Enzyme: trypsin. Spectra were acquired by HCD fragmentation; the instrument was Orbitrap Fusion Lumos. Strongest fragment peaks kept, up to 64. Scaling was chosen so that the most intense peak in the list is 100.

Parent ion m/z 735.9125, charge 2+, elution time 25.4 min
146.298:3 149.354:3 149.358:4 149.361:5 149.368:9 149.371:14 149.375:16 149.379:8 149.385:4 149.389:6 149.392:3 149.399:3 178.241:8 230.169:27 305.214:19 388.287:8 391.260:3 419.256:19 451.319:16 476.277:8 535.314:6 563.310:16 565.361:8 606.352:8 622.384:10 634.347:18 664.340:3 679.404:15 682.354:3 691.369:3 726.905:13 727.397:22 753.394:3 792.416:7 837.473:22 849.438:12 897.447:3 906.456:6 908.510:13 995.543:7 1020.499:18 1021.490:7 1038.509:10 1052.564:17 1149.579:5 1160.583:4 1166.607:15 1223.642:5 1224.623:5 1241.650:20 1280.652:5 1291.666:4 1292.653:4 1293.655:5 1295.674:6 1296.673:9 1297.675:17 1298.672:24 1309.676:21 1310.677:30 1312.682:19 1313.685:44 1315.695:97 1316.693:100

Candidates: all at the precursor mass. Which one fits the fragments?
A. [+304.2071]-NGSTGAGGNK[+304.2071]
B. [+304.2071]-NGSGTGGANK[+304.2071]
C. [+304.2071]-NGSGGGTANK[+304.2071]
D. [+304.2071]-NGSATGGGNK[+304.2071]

[+304.2071]-NGSATGGGNK[+304.2071], labeled D. b and y ions with a match: 14 for A, 10 for B, 10 for C and 16 for D.

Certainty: confident
Identified fragments: 305.21 = intact tag; 391.26 = a1; 419.26 = b1; 451.32 = y1; 476.28 = b2; 535.31 = a3; 563.31 = b3; 565.36 = y2; 606.35 = a4; 622.38 = y3; 634.35 = b4; 679.40 = y4; 726.91 = parent-H2O^2; 727.40 = parent-NH3^2; 792.42 = b6; 837.47 = y6; 849.44 = b7; 906.46 = b8; 908.51 = y7; 995.54 = y8; 1020.50 = b9; 1052.56 = y9